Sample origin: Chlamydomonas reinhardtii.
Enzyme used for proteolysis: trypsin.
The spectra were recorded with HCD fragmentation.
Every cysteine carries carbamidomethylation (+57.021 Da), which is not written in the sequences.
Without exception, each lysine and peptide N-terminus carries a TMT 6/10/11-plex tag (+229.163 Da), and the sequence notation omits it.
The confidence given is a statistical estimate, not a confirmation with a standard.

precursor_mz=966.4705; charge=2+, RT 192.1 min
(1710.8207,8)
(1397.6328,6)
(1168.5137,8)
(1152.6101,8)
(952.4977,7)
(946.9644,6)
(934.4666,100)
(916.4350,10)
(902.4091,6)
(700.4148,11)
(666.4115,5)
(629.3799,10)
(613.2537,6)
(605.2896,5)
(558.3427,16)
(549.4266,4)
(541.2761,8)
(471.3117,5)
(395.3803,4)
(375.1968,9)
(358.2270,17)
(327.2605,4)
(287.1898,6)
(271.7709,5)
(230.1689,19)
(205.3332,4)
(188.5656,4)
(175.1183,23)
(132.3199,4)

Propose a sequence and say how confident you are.
GALSAAHDEVM[+15.9949]TEAER (prob. 0.99)

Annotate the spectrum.
m/z 175.12: y(1)
m/z 230.17: intact tag
m/z 287.19: b(1)
m/z 358.23: b(2)
m/z 375.20: y(3)
m/z 471.31: b(3)
m/z 541.28: b(9)++
m/z 558.34: b(4)
m/z 605.29: y(5)
m/z 629.38: b(5)
m/z 700.41: b(6)
m/z 916.44: y(8)-CH4SO
m/z 934.47: precursor-CH4SO++
m/z 952.50: b(8)
m/z 1168.51: y(10)-CH4SO
m/z 1397.63: y(13)-CH4SO

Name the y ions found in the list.
y1, y3 and y5.

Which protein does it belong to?
Uncharacterized protein (CHLRE_12g531800v5, A8IVW2), residues 318 to 333.